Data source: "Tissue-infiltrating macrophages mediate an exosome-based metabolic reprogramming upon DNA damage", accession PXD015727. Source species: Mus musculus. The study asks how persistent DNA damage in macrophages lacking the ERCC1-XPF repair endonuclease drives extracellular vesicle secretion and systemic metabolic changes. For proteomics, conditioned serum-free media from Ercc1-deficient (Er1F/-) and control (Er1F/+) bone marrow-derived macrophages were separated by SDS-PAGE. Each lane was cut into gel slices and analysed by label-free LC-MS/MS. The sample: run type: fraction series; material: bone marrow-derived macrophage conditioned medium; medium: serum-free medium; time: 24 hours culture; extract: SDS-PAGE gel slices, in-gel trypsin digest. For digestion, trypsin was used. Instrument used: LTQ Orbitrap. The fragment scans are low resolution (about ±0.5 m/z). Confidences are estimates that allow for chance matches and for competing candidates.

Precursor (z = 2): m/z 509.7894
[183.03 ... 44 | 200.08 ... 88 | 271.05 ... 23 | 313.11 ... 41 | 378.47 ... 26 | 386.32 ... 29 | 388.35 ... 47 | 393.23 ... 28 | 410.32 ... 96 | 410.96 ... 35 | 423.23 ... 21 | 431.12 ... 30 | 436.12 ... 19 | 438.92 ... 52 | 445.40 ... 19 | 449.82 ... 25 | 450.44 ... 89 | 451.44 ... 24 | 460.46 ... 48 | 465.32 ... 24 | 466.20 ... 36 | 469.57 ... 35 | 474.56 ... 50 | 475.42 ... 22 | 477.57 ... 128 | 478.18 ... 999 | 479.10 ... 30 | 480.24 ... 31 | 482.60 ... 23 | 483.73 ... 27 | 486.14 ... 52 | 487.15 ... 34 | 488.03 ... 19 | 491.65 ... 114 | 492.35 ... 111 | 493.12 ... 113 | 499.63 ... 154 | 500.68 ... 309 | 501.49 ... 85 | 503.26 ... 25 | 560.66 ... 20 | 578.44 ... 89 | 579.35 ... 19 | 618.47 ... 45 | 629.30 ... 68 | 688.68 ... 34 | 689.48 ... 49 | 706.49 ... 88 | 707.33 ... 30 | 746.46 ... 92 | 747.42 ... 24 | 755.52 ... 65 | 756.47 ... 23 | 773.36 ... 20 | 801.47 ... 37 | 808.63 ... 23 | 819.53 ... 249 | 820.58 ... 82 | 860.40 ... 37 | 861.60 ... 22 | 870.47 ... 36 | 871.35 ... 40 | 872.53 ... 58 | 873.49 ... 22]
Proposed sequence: AQLQKGM(ox)VK
Reliability: 0.99
Formula: C43H79N13O13S; Theoretical neutral mass: 1017.5641 Da; Mass error: +0.1 ppm; Observed mass: 1017.564 Da
Annotation:
[183.03 ... 44 [?] | 200.08 ... 88 [b2] | 271.05 ... 23 [?] | 313.11 ... 41 [?] | 378.47 ... 26 [?] | 386.32 ... 29 [?] | 388.35 ... 47 [?] | 393.23 ... 28 [y3] | 410.32 ... 96 [y7^2+] | 410.96 ... 35 [?] | 423.23 ... 21 [b4-H2O] | 431.12 ... 30 [?] | 436.12 ... 19 [?] | 438.92 ... 52 [?] | 445.40 ... 19 [?] | 449.82 ... 25 [?] | 450.44 ... 89 [y4] | 451.44 ... 24 [y4 isotope] | 460.46 ... 48 [?] | 465.32 ... 24 [?] | 466.20 ... 36 [?] | 469.57 ... 35 [?] | 474.56 ... 50 [?] | 475.42 ... 22 [?] | 477.57 ... 128 [?] | 478.18 ... 999 [?] | 479.10 ... 30 [?] | 480.24 ... 31 [?] | 482.60 ... 23 [?] | 483.73 ... 27 [?] | 486.14 ... 52 [?] | 487.15 ... 34 [?] | 488.03 ... 19 [?] | 491.65 ... 114 [?] | 492.35 ... 111 [?] | 493.12 ... 113 [?] | 499.63 ... 154 [?] | 500.68 ... 309 [p-H2O^2+] | 501.49 ... 85 [?] | 503.26 ... 25 [?] | 560.66 ... 20 [?] | 578.44 ... 89 [y5] | 579.35 ... 19 [y5 isotope] | 618.47 ... 45 [?] | 629.30 ... 68 [?] | 688.68 ... 34 [?] | 689.48 ... 49 [y6-NH3] | 706.49 ... 88 [y6] | 707.33 ... 30 [y6 isotope] | 746.46 ... 92 [?] | 747.42 ... 24 [?] | 755.52 ... 65 [b7-H2O] | 756.47 ... 23 [?] | 773.36 ... 20 [?] | 801.47 ... 37 [?] | 808.63 ... 23 [?] | 819.53 ... 249 [y7] | 820.58 ... 82 [y7 isotope] | 860.40 ... 37 [?] | 861.60 ... 22 [?] | 870.47 ... 36 [?] | 871.35 ... 40 [?] | 872.53 ... 58 [b8] | 873.49 ... 22 [b8 isotope]]